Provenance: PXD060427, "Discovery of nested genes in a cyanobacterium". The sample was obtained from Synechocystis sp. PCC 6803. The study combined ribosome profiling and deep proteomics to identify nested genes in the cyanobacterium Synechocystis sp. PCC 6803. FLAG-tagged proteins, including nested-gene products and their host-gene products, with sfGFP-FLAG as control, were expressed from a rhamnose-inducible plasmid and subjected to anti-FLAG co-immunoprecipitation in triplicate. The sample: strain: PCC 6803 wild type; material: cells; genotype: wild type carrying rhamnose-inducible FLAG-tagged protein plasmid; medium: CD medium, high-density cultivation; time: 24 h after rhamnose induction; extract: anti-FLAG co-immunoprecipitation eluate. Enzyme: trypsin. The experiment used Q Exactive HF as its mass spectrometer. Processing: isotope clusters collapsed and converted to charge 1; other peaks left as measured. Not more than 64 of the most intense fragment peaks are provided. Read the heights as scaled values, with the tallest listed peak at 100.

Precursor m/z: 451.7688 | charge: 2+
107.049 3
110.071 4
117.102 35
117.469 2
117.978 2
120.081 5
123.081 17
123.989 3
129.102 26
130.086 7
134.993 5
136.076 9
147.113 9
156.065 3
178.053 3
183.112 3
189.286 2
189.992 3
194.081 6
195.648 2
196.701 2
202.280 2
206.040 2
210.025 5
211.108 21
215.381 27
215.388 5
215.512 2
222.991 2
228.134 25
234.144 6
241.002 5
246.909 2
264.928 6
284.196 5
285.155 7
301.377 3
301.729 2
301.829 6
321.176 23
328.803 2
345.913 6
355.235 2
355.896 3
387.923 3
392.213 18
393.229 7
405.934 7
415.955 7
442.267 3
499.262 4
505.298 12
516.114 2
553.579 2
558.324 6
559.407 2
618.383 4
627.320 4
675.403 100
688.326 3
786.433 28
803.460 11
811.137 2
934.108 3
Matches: {"VQGLLASSK": "99%"}
Chemical formula: C39H71N11O13
Calculated mass: 901.5233 Da
Matched intensity: 56%
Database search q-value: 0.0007
From protein: Slr0442 protein (slr0442, P74375)
Location: 69-77
Protein's organism: Synechocystis sp.
Stretches of unproven order: none
Ion assignments:
107.049 3 none
110.071 4 none
117.102 35 none
117.469 2 none
117.978 2 none
120.081 5 none
123.081 17 none
123.989 3 none
129.102 26 y(1)-H2O
130.086 7 y(1)-NH3
134.993 5 none
136.076 9 none
147.113 9 y(1)
156.065 3 none
178.053 3 none
183.112 3 none
189.286 2 none
189.992 3 none
194.081 6 none
195.648 2 none
196.701 2 none
202.280 2 none
206.040 2 none
210.025 5 none
211.108 21 b(2)-NH3
215.381 27 none
215.388 5 none
215.512 2 none
222.991 2 none
228.134 25 b(2)
234.144 6 y(2)
241.002 5 none
246.909 2 none
264.928 6 none
284.196 5 GLL internal
285.155 7 b(3)
301.377 3 none
301.729 2 none
301.829 6 none
321.176 23 y(3)
328.803 2 none
345.913 6 none
355.235 2 GLLA internal
355.896 3 none
387.923 3 none
392.213 18 y(4)
393.229 7 y(8)-H2O++
405.934 7 none
415.955 7 none
442.267 3 none
499.262 4 none
505.298 12 y(5)
516.114 2 none
553.579 2 none
558.324 6 none
559.407 2 none
618.383 4 y(6)
627.320 4 none
675.403 100 y(7)
688.326 3 none
786.433 28 y(8)-NH3
803.460 11 y(8)
811.137 2 none
934.108 3 none